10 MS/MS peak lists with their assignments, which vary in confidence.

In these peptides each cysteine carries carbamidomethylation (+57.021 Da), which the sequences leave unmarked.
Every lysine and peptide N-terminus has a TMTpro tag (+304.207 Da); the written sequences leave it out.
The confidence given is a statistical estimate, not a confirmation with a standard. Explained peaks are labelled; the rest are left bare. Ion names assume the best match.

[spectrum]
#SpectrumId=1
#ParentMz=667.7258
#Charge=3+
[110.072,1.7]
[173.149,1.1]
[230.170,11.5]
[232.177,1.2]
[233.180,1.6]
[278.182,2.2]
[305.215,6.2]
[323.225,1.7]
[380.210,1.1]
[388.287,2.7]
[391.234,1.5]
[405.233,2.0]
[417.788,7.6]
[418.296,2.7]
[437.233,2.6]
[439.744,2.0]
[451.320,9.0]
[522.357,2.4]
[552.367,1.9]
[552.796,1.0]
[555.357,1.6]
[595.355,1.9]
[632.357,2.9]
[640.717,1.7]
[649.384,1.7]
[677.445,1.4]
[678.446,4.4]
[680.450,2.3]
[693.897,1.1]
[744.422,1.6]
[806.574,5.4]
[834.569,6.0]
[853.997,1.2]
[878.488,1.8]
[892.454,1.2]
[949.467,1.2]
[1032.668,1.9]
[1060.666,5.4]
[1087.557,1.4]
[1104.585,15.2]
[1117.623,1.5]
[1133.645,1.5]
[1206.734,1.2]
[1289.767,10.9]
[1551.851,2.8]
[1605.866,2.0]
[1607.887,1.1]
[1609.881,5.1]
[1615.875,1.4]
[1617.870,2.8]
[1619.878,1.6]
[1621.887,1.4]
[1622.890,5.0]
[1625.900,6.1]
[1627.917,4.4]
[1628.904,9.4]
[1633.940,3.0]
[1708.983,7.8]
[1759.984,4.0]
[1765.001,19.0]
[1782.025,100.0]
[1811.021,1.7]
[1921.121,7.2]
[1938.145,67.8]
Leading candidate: no peptide assigned

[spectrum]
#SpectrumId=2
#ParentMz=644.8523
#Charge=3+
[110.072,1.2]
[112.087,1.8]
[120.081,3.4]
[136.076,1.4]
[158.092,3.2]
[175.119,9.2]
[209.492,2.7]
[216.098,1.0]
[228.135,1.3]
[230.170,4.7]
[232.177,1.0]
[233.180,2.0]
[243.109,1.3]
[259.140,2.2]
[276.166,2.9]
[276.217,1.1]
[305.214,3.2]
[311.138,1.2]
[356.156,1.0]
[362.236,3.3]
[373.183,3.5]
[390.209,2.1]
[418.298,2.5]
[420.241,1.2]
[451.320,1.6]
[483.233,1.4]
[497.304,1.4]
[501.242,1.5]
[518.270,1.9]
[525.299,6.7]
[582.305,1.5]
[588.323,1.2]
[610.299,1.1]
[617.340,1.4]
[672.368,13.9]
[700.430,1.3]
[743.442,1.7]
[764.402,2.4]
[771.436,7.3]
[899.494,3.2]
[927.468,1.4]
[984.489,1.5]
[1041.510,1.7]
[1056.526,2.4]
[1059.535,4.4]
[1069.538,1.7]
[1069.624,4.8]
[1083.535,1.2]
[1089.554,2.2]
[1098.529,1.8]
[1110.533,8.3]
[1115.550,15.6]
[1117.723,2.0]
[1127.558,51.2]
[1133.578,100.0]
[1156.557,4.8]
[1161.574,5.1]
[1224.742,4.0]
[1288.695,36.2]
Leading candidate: not identified

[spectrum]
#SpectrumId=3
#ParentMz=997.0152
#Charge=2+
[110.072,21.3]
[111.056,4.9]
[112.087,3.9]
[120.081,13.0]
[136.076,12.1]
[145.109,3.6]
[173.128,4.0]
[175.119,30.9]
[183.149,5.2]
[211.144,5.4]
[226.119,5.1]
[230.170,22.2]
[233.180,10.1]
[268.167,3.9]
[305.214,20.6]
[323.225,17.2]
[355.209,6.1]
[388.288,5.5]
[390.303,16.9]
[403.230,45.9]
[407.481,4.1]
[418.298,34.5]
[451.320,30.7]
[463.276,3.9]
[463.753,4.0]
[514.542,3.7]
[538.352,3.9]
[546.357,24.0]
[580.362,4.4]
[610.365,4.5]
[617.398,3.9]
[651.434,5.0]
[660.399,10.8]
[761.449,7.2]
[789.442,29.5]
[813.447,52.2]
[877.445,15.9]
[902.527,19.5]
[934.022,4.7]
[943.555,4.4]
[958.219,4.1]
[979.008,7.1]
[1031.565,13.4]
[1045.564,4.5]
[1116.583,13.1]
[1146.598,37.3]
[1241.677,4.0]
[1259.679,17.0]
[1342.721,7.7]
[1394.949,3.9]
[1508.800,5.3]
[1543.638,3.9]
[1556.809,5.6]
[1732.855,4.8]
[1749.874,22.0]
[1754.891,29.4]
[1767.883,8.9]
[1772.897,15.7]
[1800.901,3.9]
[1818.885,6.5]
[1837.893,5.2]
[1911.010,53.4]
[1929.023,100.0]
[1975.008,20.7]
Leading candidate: no reliable match

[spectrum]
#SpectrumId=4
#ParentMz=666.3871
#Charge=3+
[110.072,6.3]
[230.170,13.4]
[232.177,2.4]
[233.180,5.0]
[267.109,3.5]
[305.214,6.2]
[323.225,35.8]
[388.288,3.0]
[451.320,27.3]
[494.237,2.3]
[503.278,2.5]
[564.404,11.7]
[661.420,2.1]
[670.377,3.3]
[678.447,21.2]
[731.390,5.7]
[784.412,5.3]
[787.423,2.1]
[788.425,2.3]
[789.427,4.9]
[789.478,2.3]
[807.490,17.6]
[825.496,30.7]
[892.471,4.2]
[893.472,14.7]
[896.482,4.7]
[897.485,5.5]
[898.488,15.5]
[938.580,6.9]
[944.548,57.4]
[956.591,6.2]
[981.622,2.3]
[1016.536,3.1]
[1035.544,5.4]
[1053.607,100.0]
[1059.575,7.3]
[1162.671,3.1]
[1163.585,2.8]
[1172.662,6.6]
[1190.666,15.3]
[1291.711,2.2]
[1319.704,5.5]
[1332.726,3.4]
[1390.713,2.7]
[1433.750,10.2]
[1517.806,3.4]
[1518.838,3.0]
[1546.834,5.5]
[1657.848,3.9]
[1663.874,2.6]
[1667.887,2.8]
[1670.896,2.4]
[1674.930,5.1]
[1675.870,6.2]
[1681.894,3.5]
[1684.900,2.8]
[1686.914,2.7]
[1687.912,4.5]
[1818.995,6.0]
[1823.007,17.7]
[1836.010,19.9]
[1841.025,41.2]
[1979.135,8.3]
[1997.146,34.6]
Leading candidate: no peptide assigned

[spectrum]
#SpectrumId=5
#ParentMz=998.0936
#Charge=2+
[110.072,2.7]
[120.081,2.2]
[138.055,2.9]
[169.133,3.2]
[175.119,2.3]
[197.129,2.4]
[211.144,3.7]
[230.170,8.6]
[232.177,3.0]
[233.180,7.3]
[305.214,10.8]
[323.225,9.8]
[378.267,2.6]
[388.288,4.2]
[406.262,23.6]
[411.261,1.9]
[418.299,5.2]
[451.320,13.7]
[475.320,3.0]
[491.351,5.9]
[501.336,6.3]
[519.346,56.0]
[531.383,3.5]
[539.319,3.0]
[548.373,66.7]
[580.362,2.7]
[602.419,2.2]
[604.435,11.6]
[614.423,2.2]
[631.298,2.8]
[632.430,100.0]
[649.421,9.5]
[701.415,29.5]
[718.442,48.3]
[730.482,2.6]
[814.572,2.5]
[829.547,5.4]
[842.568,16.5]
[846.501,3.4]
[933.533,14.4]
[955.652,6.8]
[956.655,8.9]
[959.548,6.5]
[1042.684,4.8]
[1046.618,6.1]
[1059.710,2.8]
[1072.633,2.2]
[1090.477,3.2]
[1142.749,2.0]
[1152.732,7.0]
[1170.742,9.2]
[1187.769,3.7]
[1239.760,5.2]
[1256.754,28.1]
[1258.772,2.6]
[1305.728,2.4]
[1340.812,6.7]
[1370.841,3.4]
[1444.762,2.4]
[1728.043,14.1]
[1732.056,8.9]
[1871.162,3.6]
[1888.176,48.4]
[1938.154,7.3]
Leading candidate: no peptide assigned

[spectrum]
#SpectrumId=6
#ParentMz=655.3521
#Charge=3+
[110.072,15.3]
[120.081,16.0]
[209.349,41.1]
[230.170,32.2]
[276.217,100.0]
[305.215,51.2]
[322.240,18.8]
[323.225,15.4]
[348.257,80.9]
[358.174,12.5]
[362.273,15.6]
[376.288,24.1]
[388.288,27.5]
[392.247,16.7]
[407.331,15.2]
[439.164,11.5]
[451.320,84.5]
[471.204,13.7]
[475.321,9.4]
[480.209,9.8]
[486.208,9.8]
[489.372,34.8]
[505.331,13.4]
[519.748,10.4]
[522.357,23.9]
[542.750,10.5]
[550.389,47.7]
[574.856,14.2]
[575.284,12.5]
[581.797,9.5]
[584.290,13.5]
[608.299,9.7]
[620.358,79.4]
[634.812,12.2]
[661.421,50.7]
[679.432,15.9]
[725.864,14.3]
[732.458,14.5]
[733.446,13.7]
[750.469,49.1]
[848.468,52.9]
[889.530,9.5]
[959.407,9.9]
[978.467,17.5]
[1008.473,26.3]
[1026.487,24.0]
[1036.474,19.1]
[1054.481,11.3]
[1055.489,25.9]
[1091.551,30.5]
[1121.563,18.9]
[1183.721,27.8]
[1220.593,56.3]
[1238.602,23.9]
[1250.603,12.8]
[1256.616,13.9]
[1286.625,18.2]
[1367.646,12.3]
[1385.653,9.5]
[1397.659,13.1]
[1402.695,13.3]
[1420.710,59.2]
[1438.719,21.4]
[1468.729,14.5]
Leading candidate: no peptide assigned

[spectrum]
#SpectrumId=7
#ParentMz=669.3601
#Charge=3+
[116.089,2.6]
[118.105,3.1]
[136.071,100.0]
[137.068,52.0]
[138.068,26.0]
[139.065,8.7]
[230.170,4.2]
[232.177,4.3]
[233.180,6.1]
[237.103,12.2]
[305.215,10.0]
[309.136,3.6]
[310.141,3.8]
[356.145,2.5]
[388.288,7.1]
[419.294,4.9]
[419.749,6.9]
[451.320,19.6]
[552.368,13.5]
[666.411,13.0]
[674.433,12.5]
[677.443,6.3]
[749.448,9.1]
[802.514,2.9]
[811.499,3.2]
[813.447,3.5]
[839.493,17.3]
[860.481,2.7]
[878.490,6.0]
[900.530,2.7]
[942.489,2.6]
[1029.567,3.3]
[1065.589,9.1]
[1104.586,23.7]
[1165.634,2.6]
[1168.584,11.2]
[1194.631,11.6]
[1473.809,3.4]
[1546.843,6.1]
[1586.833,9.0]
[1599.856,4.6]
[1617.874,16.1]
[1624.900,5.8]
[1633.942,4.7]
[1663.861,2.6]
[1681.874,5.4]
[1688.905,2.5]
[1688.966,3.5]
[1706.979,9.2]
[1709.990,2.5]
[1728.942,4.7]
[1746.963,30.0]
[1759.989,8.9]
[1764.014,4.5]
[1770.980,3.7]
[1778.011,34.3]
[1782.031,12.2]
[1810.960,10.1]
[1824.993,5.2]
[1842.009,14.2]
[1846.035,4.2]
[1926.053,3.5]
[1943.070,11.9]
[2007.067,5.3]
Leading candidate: none found

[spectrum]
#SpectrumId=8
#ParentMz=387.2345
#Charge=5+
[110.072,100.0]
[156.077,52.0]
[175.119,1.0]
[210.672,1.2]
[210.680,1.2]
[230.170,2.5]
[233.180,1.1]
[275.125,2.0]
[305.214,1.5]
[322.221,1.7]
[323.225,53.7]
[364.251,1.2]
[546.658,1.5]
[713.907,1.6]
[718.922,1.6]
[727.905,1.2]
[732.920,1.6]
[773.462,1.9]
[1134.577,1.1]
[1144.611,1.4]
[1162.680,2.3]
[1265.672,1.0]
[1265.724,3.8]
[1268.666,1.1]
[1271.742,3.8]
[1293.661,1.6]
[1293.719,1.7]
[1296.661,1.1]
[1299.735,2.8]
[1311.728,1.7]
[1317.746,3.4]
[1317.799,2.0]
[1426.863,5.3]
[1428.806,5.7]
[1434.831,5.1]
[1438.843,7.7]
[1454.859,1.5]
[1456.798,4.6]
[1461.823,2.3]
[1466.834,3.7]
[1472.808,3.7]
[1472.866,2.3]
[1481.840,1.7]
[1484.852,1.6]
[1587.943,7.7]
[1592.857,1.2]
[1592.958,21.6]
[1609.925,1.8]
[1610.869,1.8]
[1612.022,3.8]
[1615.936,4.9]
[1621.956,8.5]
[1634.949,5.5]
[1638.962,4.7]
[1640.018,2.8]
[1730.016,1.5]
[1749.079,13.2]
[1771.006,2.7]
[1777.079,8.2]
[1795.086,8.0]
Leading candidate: none found

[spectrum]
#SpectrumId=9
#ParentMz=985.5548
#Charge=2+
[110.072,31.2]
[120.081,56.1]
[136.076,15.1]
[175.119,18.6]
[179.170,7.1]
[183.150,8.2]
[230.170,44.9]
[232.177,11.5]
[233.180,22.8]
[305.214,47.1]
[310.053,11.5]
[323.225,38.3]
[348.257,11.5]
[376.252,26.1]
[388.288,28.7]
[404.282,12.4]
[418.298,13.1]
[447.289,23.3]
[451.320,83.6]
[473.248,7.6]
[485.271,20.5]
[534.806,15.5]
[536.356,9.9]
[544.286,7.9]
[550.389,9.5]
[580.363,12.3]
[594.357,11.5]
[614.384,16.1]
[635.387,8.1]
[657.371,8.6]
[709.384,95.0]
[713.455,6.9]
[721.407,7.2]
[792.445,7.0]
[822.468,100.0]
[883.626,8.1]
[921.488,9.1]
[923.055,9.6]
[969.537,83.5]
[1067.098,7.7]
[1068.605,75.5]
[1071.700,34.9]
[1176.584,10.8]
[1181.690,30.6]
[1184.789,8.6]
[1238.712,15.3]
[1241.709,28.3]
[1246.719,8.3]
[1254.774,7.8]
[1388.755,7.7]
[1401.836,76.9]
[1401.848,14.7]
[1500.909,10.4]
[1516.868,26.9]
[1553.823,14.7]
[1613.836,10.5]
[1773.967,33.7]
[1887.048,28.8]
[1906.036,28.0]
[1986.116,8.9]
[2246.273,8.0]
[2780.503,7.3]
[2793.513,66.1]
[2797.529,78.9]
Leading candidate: unidentified

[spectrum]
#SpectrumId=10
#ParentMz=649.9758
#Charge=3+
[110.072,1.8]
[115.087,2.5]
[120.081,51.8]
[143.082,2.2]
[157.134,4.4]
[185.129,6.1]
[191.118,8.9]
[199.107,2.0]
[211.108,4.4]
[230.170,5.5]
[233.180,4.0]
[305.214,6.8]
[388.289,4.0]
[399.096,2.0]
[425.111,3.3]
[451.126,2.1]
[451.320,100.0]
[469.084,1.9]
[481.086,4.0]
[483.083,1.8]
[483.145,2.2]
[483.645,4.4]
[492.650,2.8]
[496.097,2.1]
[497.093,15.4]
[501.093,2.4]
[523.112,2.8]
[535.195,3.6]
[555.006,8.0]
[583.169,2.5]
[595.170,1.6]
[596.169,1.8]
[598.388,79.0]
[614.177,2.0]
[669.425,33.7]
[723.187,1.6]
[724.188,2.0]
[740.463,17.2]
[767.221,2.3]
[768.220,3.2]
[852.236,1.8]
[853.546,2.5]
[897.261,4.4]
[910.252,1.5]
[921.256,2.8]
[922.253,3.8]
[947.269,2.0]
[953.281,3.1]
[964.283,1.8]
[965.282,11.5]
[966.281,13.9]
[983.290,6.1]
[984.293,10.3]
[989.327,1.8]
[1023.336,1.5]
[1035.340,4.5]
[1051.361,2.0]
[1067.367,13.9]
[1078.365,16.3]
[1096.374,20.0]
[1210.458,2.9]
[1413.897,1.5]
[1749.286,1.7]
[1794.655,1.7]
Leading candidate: no confident match

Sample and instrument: Sample: Python bivittatus. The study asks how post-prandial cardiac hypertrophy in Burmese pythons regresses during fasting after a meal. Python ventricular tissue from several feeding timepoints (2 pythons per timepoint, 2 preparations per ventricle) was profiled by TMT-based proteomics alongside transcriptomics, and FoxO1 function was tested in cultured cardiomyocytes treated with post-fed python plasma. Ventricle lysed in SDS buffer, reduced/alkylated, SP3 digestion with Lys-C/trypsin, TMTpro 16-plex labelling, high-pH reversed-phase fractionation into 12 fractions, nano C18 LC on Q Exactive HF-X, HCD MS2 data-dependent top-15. The protease used was trypsin. Measured on Q Exactive HF-X. Where isotope peaks gave a fragment's charge, it was converted to its singly charged m/z.